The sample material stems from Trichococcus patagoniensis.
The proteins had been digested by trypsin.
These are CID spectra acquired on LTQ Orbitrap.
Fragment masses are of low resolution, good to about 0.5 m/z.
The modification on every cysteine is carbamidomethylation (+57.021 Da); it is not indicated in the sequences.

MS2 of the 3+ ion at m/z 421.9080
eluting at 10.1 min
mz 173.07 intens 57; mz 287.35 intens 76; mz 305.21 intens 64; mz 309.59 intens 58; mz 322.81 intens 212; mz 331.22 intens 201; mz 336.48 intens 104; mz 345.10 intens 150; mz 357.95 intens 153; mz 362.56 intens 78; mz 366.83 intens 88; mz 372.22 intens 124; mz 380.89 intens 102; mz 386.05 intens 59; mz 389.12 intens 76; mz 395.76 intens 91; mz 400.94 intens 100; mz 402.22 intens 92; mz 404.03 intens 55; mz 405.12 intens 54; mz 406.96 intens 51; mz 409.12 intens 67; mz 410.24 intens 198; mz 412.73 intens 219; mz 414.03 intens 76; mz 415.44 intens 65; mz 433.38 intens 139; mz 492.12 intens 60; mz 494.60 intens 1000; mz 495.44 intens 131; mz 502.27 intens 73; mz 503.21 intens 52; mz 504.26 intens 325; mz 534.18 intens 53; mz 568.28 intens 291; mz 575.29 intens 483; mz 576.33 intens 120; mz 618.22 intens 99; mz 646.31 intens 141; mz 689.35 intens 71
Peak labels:
494.60: y10^2+
575.29: y6
504.26: y5
568.28: y11^2+
345.10: b6^2+
646.31: y7
576.33: y6 M+1
380.89: b7^2+
618.22: b5
502.27: b4-NH3
689.35: b6
305.21: y3
Best match: KFKDVAAAQGTK (prob. 99%)
PTMs: none
Mass error: +3.1 ppm
Cleavages seen: 6 of 11
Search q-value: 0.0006
Source protein: Dihydrolipoamide acetyltransferase component of pyruvate dehydrogenase complex (C8U37_101219, A0A2T5IRD0)
Taxon: Trichococcus patagoniensis
Neutral mass: 1262.702 Da